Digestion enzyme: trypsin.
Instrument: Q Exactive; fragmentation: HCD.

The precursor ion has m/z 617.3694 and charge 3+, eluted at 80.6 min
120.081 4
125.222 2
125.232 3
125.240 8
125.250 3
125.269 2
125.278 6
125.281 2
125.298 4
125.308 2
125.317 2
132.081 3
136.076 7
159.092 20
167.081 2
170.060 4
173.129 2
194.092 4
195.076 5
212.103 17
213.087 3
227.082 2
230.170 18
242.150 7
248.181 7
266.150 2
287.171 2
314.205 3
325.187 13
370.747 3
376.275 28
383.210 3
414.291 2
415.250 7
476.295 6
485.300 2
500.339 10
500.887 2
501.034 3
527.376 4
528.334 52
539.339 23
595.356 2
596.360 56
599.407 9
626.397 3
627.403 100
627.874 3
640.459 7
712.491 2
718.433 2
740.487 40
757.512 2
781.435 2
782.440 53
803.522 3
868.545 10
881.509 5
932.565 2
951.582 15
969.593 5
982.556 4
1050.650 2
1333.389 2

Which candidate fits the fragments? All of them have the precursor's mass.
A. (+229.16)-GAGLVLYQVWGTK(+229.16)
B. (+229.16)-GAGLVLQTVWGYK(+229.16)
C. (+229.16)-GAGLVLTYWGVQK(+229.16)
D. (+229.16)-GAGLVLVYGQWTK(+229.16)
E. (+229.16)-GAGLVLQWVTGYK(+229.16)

The answer is B. Totals of matched b and y ions: 6 for A, 13 for B, 6 for C, 6 for D and 10 for E.

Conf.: almost certain, 99%
Annotated peaks: 376.275 [y1], 539.339 [y2], 596.360 [y3], 782.440 [y4], 881.509 [y5], 982.556 [y6], 718.433 [y10²⁺], 415.250 [b3], 528.334 [b4], 627.403 [b5], 740.487 [b6], 868.545 [b7], 969.593 [b8], 383.210 [y4-NH3²⁺], 951.582 [b8-H2O], 1050.650 [b9-H2O], 500.339 [a4], 599.407 [a5], 712.491 [a6], 242.150 [int(LQ)], 136.076 [imm. Y], 159.092 [imm. W], 230.170 [intact tag]